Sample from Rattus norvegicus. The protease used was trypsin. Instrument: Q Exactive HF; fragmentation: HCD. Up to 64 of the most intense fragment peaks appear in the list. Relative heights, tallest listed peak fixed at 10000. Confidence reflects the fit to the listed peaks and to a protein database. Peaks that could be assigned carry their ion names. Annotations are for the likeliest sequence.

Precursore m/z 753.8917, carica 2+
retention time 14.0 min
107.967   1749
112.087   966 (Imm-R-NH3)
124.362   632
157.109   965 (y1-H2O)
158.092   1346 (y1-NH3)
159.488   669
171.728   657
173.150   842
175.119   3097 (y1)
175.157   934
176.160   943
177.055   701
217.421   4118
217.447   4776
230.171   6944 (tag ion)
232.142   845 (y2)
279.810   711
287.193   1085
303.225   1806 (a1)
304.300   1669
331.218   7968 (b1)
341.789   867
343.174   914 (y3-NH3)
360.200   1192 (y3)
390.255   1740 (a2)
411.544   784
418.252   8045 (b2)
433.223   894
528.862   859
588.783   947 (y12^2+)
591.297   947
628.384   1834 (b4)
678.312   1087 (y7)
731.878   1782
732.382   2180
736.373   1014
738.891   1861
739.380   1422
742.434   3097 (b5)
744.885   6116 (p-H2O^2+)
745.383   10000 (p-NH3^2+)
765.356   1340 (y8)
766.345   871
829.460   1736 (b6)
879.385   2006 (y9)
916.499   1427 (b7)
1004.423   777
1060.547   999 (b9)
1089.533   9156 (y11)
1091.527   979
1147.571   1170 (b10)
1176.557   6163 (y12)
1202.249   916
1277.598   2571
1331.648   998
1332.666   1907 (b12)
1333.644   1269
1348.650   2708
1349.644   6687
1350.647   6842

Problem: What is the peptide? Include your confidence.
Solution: [+229.1629]-TSPLNSSGSSQGR
P(correct): 99%

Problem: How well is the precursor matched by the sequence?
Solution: theoretical_mz=753.8891; error=+3.4 ppm.

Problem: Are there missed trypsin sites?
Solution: None present.